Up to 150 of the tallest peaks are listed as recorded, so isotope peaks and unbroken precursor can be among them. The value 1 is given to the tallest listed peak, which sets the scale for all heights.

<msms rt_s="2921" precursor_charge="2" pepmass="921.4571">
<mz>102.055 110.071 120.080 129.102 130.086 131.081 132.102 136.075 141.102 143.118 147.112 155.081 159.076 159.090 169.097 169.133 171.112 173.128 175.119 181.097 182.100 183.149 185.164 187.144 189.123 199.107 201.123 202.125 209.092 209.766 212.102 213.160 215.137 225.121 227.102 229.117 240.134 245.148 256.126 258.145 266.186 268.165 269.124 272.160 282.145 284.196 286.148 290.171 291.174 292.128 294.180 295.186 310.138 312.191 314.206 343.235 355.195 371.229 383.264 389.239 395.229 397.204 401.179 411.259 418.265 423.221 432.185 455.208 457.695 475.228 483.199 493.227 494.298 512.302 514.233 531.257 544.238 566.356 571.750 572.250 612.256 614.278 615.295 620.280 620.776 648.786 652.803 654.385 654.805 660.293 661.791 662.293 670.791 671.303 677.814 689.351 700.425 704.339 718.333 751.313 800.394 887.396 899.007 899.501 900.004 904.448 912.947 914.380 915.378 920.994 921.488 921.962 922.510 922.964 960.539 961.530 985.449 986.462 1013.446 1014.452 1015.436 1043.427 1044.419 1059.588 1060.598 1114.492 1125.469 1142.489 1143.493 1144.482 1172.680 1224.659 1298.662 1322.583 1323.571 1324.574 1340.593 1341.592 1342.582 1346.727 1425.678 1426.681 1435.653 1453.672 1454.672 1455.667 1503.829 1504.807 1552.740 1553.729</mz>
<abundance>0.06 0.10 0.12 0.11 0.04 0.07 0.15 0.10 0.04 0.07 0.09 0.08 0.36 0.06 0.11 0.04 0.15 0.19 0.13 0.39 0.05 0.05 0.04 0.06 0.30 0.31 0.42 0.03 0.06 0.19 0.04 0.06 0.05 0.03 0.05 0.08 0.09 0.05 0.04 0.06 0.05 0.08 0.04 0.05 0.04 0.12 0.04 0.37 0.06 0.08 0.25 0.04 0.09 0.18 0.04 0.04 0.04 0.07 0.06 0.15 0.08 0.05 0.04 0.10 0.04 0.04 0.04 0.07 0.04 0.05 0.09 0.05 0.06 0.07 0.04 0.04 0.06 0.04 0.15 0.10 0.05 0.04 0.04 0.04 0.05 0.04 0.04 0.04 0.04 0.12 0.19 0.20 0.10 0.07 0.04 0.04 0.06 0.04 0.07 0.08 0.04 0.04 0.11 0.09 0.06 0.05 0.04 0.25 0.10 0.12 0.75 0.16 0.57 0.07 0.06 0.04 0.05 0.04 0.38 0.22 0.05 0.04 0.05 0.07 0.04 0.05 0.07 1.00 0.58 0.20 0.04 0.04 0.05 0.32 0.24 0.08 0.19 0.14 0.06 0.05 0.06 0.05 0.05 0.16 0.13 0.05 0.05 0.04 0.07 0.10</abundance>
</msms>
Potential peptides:
1) VMDHPGNYVEPTIVTGL (prob. 99%)
Elemental formula: C82H128N20O26S; Calculated mass: 1840.9029 Da; Error: -1.8 ppm; Explained intensity: 61%; Protein: Alpha-aminoadipic semialdehyde dehydrogenase (Aldh7a1, Q9DBF1); Species: Mus musculus; Measured neutral mass: 1840.900 Da; Termini: one end was not made by the enzyme; Residues the ladder does not order: V1-H4, P5-N7
What each peak is: 132.10 -> y1, 189.12 -> y2, 290.17 -> y3, 389.24 -> y4, 700.43 -> y7, 483.20 -> b4, 751.31 -> b7, 914.38 -> b8, 457.70 -> b8^2, 1013.45 -> b9, 1142.49 -> b10, 571.75 -> b10^2, 620.28 -> b11^2, 1340.59 -> b12, 670.79 -> b12^2, 1453.67 -> b13, 1552.74 -> b14, 171.11 -> y2-H2O, 272.16 -> y3-H2O, 371.23 -> y4-H2O, 1125.47 -> b10-NH3, 1322.58 -> b12-H2O, 661.79 -> b12-H2O^2, 662.29 -> b12-NH3^2, 1435.65 -> b13-H2O, 718.33 -> b13-H2O^2, 455.21 -> a4, 985.45 -> a9, 1114.49 -> a10, 1425.68 -> a13, 912.95 -> precursor-NH3^2, 131.08 -> internal-TG-CO, 155.08 -> internal-PG, 159.08 -> internal-TG, 173.13 -> internal-VT-CO, 181.10 -> internal-PT-H2O, 185.16 -> internal-IV-CO, 187.14 -> internal-TI-CO, 199.11 -> internal-PT, 201.12 -> internal-VT, 209.09 -> internal-EP-H2O, 213.16 -> internal-IV, 215.14 -> internal-TI, 227.10 -> internal-EP, 229.12 -> internal-VE, 240.13 -> internal-VTG-H2O, 258.15 -> internal-VTG, 269.12 -> internal-PGN, 294.18 -> internal-PTI-H2O, 312.19 -> internal-PTI, 314.21 -> internal-TIV, 411.26 -> internal-PTIV, 432.19 -> internal-PGNY, 531.26 -> internal-PGNYV, 660.29 -> internal-PGNYVE, 102.06 -> immonium E, 110.07 -> immonium H, 136.08 -> immonium Y, 182.10 -> internal-PT-H2O+i, 202.13 -> internal-VT+i, 291.17 -> y3+i, 295.19 -> internal-PTI-H2O+i, 572.25 -> b10^2+i, 915.38 -> b8+i, 1014.45 -> b9+i, 1143.49 -> b10+i, 1341.59 -> b12+i, 1426.68 -> a13+i, 1454.67 -> b13+i, 1455.67 -> b13+2i

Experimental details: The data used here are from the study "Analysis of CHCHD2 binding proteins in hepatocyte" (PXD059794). Taxon: Mus musculus. The study seeks proteins that bind CHCHD2 in liver cells. Human CHCHD2 was overexpressed in primary mouse hepatocytes by adenovirus, and lysates were immunoprecipitated with an anti-CHCHD2 antibody or with rabbit IgG as a control. Bound proteins were identified by proteomics. The sample: material: primary hepatocytes; genotype: overexpression of human CHCHD2 (adenovirus); extract: co-immunoprecipitation eluate. Digestion enzyme: trypsin. The mass spectrometer used for acquisition was Q Exactive HF.